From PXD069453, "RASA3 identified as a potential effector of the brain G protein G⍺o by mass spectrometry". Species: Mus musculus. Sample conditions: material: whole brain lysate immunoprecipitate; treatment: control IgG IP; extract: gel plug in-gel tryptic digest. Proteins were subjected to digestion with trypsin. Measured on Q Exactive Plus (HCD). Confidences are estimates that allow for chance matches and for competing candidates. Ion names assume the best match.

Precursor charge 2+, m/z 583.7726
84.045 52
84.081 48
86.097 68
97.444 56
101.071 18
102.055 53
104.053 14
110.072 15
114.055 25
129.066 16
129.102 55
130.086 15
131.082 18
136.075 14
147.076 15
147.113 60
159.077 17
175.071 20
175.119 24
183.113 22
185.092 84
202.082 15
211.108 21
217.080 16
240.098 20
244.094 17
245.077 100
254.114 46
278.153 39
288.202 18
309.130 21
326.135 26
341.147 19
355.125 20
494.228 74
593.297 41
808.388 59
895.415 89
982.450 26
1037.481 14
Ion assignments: 147.113 = y1 +K; 278.153 = y2 +M; 494.228 = y4 +SE; 593.297 = y5 +V; 808.388 = y7 +SQ; 895.415 = y8 +S; 982.450 = y9 +S; 114.055 = b1 +(+42.01)-A; 185.092 = b2 +A; 129.102 = y1-H2O; 130.086 = y1-NH3; 254.114 = b3-H2O; 341.147 = b4-H2O; 131.082 = int AS-CO; 147.076 = int SS-CO; 159.077 = int AS; 175.071 = int SS; 217.080 = int SE; 84.045 = imm E-H2O; 84.081 = imm K-NH3; 101.071 = imm Q; 102.055 = imm E; 104.053 = imm M
Possible sequences:
  (+42.01)-AASSSQVSEMK (99%)
Mods: acetylation on the N-terminus
Molecular formula: C46H79N13O20S
Precursor mass error: +1.8 ppm
Share of listed intensity explained: 65%
Source protein: Proline-rich transmembrane protein 2 (Prrt2, E9PUL5)
Location: 2-12
Organism: Mus musculus
Measured neutral mass: 1165.531 Da